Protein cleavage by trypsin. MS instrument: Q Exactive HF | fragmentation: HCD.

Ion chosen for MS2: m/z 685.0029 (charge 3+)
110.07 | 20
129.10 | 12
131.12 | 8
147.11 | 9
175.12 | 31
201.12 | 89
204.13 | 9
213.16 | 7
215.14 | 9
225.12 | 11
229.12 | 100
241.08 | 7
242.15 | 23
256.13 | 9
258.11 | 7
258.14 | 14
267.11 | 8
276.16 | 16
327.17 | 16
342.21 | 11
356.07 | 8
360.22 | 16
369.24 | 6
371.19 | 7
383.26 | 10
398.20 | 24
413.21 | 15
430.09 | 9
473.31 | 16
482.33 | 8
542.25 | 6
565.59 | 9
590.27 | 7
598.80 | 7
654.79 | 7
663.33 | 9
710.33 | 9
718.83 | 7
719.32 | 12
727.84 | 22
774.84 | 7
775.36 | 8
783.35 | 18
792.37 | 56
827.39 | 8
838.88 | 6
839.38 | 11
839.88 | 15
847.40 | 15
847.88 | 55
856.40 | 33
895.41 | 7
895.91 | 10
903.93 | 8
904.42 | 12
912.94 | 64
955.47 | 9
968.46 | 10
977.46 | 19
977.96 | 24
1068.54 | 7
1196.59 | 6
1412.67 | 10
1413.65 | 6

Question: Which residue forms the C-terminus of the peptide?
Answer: Lysine, K.

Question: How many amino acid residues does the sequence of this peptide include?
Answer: 16 residues in total.

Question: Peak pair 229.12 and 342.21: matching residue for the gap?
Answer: Measured gap 113.09 versus residue mass 113.08: a match to leucine or isoleucine (L/I).

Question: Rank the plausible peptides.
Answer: VELQEEEQLQREEHEK
Chance of being right: 0.99
Runners-up: n/a

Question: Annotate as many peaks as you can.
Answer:
147.11 y1
276.16 y2
413.21 y3
542.25 y4
827.39 y6
955.47 y7
1068.54 y8
1196.59 y9
598.80 y9 2+
663.33 y10 2+
727.84 y11 2+
792.37 y12 2+
856.40 y13 2+
912.94 y14 2+
977.46 y15 2+
229.12 b2
342.21 b3
129.10 y1-H2O
258.14 y2-H2O
719.32 y11-NH3 2+
783.35 y12-H2O 2+
847.40 y13-H2O 2+
847.88 y13-NH3 2+
903.93 y14-H2O 2+
904.42 y14-NH3 2+
968.46 y15-H2O 2+
710.33 b6-H2O
839.38 b7-H2O
201.12 a2
242.15 internal LQ
258.11 internal QE
267.11 internal EH
110.07 imm(H)
977.96 y15 2+ M+1

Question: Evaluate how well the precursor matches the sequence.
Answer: Theoretical m/z = 684.9993, thus error = +5.3 ppm.

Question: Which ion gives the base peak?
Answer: You are looking at b2 at m/z 229.12, which corresponds to the first 2 residues (VE), charge 1+.

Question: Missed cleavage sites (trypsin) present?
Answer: Missed sites: 1, after R11.